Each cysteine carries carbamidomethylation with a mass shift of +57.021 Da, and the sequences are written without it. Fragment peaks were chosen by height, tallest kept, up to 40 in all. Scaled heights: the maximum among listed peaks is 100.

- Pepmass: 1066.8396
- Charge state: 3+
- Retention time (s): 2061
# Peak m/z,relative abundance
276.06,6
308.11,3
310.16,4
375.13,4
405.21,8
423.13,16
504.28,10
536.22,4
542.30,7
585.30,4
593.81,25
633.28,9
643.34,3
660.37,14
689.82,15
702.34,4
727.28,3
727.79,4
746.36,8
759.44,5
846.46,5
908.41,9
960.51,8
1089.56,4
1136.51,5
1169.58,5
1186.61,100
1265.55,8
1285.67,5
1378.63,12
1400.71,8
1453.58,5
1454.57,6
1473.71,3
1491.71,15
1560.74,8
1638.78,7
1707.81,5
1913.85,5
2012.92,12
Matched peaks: 405.21 is y3 +TER; 504.28 is y4 +V; 660.37 is y6 +GV; 759.44 is y7 +V; 846.46 is y8 +S; 960.51 is y9 +N; 1089.56 is y10 +E; 1186.61 is y11 +P; 593.81 is y11++; 1285.67 is y12 +V; 643.34 is y12++; 1400.71 is y13 +D; 1560.74 is y14 +C; 1707.81 is y15 +F; 908.41 is b8; 1136.51 is b10 +PM; 1265.55 is b11 +E; 633.28 is b11++; 1378.63 is b12 +L; 689.82 is b12++; 1491.71 is b13 +L; 746.36 is b13++; 1638.78 is b14 +F; 1913.85 is b16 +CD; 2012.92 is b17 +V; 1169.58 is y11-NH3; 585.30 is y11-NH3++; 1473.71 is b13-H2O; 276.06 is int. CD; 308.11 is int. FC; 375.13 is int. CDV; 423.13 is int. FCD; 536.22 is int. LFCD
Leading candidate: EIDGQVHEPMELLFCDVPENSVGVVTER
How sure: 0.99
Alternatives: none
Chemical formula: C137H216N36O48S2
Matched intensity: 92%
Bond coverage: 16 of 27
Protein match: Large ribosomal subunit assembly factor BipA (typA, Q1D6Z7)
Organism: Myxococcus xanthus
Residues the ladder does not order: E1-E8, P9-M10, G23-V24, T26-R28

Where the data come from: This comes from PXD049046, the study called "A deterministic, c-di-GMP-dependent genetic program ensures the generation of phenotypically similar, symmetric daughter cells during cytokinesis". Biological source: Myxococcus xanthus. Sample conditions: material: cells; treatment: biotin 100 µM and cephalexin 35 µg/ml; time: 4 h; medium: 1% CTT liquid medium; extract: streptavidin enrichment of biotinylated proteins, on-bead tryptic digest. The digesting enzyme was trypsin. Fragment spectra were generated by HCD and measured on Orbitrap Exploris 480.